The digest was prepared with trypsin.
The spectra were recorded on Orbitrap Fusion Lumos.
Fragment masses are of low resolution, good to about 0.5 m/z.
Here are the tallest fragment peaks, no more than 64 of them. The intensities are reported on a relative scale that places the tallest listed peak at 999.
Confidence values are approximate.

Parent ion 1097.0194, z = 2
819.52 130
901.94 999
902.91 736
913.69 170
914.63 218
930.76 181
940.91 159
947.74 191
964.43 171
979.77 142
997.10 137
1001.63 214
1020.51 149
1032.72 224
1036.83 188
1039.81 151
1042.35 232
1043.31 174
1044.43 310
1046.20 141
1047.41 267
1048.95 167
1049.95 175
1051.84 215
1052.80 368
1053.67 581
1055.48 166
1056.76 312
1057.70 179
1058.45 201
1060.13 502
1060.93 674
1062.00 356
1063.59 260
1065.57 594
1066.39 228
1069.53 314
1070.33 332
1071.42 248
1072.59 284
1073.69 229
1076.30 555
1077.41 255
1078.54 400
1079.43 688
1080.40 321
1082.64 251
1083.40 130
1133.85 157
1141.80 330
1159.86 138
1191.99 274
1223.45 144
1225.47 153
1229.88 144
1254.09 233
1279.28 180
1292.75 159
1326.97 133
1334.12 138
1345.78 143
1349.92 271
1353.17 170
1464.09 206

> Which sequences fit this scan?
AEINSGSANGTMIQNMIQEGK
Match probability: 99%
Other candidates: none

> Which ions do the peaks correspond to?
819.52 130 y7
901.94 999 ?
902.91 736 ?
913.69 170 ?
914.63 218 ?
930.76 181 ?
940.91 159 y18++
947.74 191 y8
964.43 171 ?
979.77 142 ?
997.10 137 ?
1001.63 214 ?
1020.51 149 ?
1032.72 224 ?
1036.83 188 ?
1039.81 151 ?
1042.35 232 ?
1043.31 174 ?
1044.43 310 ?
1046.20 141 ?
1047.41 267 ?
1048.95 167 ?
1049.95 175 ?
1051.84 215 ?
1052.80 368 ?
1053.67 581 ?
1055.48 166 ?
1056.76 312 ?
1057.70 179 ?
1058.45 201 ?
1060.13 502 ?
1060.93 674 y9
1062.00 356 y9 M+1
1063.59 260 ?
1065.57 594 ?
1066.39 228 ?
1069.53 314 ?
1070.33 332 ?
1071.42 248 ?
1072.59 284 ?
1073.69 229 ?
1076.30 555 ?
1077.41 255 ?
1078.54 400 ?
1079.43 688 ?
1080.40 321 ?
1082.64 251 ?
1083.40 130 ?
1133.85 157 b12
1141.80 330 ?
1159.86 138 ?
1191.99 274 y10
1223.45 144 ?
1225.47 153 ?
1229.88 144 b13-NH3
1254.09 233 ?
1279.28 180 ?
1292.75 159 y11
1326.97 133 ?
1334.12 138 ?
1345.78 143 ?
1349.92 271 y12
1353.17 170 ?
1464.09 206 y13

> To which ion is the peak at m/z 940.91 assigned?
At m/z 940.91: y18++, corresponding to the last 18 residues (NSGSANGTMIQNMIQEGK), charge 2+.